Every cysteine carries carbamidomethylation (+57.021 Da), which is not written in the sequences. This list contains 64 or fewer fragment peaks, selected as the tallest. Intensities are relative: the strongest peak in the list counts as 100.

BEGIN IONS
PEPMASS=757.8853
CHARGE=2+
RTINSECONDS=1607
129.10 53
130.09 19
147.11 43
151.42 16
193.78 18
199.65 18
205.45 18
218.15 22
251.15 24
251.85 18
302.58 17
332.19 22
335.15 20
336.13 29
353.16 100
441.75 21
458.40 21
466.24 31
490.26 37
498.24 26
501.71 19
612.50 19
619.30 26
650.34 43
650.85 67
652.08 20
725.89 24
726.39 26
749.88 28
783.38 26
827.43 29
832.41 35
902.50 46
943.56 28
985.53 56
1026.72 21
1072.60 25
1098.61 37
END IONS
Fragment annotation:
129.10: y1-H2O
130.09: y1-NH3
147.11: y1
218.15: y2
251.15: internal HL
332.19: y3
335.15: b3-H2O
336.13: b3-NH3
353.16: b3
466.24: b4
490.26: y5
619.30: y6
650.34: y12++
650.85: y12++ 13C
725.89: prec-CH4SO++
726.39: prec-CH4SO++ 13C
783.38: b7
902.50: y9
985.53: y10-CH4SO
1098.61: y11-CH4SO
Ranking:
1. TNHLM(ox)GLLEGTNAK (confidence 99%)
Modified residues: oxidation on M5
Molecular formula: C63H107N19O22S
Precursor error: +0.1 ppm
Intensity explained: 65%
Bond coverage: 10 of 13
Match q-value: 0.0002
Protein match: Probable nicotinate-nucleotide pyrophosphorylase [carboxylating] (Fjoh_3488, A5FE64)
Protein's organism: Flavobacterium johnsoniae
Neutral mass: 1513.756 Da

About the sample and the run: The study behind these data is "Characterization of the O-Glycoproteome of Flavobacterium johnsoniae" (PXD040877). Material from Flavobacterium johnsoniae UW101 was analysed. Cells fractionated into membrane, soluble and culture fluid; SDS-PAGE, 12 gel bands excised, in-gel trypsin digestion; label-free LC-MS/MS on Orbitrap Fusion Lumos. Sample conditions: strain: UW101; extract: SDS-PAGE gel bands, trypsin digest. Peptides were produced with trypsin as the protease. Instrument | Orbitrap Fusion Lumos.